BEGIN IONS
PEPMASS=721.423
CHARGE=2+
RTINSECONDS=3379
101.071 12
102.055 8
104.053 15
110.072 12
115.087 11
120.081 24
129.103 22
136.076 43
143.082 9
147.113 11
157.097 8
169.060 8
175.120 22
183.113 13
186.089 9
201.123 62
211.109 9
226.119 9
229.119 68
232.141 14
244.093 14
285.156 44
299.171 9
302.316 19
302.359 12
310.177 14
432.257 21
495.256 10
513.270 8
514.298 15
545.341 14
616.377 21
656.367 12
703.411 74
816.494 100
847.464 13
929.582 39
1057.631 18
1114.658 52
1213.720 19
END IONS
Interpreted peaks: imm(Q) = 101.071, a1 = 102.055, internal-VG-CO = 129.103, internal-VG = 157.097, y1 = 175.120, internal-GQ = 186.089, a2 = 201.123, b2-H2O = 211.109, b2 = 229.119, y2 = 232.141, internal-VGQ = 285.156, internal-GQI = 299.171, b3-H2O = 310.177, y4 = 432.257, b5-H2O = 495.256, b5 = 513.270, y5 = 545.341, y6 = 616.377, y7 = 703.411, y8 = 816.494, y9 = 929.582, y10 = 1057.631, y11 = 1114.658, y12 = 1213.720
Best hit: EVVGQILSALSLGR
Confidence in the match: near certain
Mods: none | Elemental formula: C63H112N18O20 | Backbone bonds with an ion: 11 of 13 | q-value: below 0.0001 | Source protein: Beta adaptin (QR46_1580, A0A132NWF1) | Measured neutral mass: 1440.831 Da

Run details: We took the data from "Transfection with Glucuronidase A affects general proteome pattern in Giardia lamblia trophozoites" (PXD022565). The sample analysed here came from Giardia duodenalis assemblage B. Experimental condition: strain: WBC6; material: trophozoites; genotype: wild type (untransfected); medium: modified TYI-S-33. Proteins were digested with trypsin. The instrument in this experiment was Q Exactive HF; ions were fragmented by HCD.